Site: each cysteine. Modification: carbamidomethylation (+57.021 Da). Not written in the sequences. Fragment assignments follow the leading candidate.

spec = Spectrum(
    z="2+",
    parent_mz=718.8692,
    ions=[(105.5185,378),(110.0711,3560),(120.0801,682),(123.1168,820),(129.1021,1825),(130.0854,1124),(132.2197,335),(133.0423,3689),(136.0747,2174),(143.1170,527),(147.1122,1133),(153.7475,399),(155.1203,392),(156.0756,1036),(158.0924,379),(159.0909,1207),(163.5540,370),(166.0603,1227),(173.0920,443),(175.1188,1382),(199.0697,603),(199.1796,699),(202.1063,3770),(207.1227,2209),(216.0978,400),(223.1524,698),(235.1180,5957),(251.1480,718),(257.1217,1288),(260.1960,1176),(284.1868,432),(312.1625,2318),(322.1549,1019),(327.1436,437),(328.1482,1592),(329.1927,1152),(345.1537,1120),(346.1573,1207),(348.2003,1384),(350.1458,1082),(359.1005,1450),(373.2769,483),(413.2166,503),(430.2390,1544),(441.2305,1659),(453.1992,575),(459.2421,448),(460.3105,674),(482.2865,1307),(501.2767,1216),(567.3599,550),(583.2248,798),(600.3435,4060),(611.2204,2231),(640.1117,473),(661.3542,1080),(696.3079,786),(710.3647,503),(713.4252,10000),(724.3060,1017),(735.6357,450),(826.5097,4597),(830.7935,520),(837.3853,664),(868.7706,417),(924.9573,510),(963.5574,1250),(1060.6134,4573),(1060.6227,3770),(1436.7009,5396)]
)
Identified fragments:
  175.1188 y1
  329.1927 y3
  430.2390 y4
  501.2767 y5
  600.3435 y6
  713.4252 y7
  724.3060 b6
  837.3853 b7
  158.0924 y1-NH3
  312.1625 y3-NH3
  413.2166 y4-NH3
  696.3079 a6
  110.0711 imm H
  133.0423 imm C(cam)
Peptide: ETCPHVIVATPGR [45%] or ETCPHIVVATPGR [30%]
Observed mass: 1435.724 Da

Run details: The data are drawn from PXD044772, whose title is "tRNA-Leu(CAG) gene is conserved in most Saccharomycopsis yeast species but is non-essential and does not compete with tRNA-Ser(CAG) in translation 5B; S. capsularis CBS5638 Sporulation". Species of origin: Saccharomycopsis capsularis. Cells from sporulation plates (YM agar, 25°C, 24 days) lysed and digested with LysC/trypsin using the Preomics iST kit, with or without iST column fractionation; C18 nanoLC (60 or 180 min) on Q Exactive, data-dependent top-12 HCD. Experimental condition: strain: CBS5638; material: cells; treatment: sporulation; time: 24 days; medium: YM agar. Protein digestion was performed with trypsin. Spectra were acquired on Q Exactive. Fragments with a clear isotope pattern were recalculated as singly charged ions.